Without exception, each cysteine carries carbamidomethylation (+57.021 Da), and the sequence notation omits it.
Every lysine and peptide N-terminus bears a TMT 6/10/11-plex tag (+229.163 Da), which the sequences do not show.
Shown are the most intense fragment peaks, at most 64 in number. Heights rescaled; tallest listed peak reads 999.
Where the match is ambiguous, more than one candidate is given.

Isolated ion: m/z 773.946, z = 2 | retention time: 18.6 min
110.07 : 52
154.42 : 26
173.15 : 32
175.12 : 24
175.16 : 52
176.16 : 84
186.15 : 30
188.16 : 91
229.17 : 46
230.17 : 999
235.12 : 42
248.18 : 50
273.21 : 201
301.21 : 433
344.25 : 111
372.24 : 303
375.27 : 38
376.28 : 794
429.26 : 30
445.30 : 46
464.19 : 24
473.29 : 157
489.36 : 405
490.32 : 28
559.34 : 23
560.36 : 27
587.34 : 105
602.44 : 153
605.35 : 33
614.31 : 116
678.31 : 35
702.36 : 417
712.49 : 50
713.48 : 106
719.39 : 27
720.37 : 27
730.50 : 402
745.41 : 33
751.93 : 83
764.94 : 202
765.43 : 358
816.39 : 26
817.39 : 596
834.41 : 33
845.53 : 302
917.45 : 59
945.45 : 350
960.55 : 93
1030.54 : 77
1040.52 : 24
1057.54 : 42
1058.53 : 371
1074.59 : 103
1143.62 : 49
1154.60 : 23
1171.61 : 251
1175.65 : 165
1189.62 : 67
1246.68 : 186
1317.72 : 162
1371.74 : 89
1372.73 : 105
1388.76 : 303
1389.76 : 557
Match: AATNDDQLLK - secure, 99%
Molecular formula: C61[13C]8H117N15[15N]2O22; Calculated mass: 1545.8768 Da; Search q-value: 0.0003; Observed mass: 1545.877 Da; Residues the ladder does not order: none
Matched peaks: cleaved tag 230.17; a1 273.21; b1 301.21; a2 344.25; b2 372.24; y1 376.28; a3 445.30; b3 473.29; y2 489.36; a4 559.34; b4 587.34; y3 602.44; b5 702.36; y4-H2O 712.49; y4-NH3 713.48; y4 730.50; precursor-H2O^2+ 764.94; precursor-NH3^2+ 765.43; b6 817.39; y5 845.53; a7 917.45; b7 945.45; y6 960.55; a8 1030.54; b8-H2O 1040.52; b8 1058.53; y7 1074.59; a9 1143.62; b9-NH3 1154.60; b9 1171.61; y8 1175.65; y9 1246.68

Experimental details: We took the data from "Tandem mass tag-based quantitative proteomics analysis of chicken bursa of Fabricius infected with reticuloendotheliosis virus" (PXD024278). The sample was obtained from Gallus gallus. The protease used was trypsin. Fragmentation by HCD; spectra measured on Q Exactive Plus.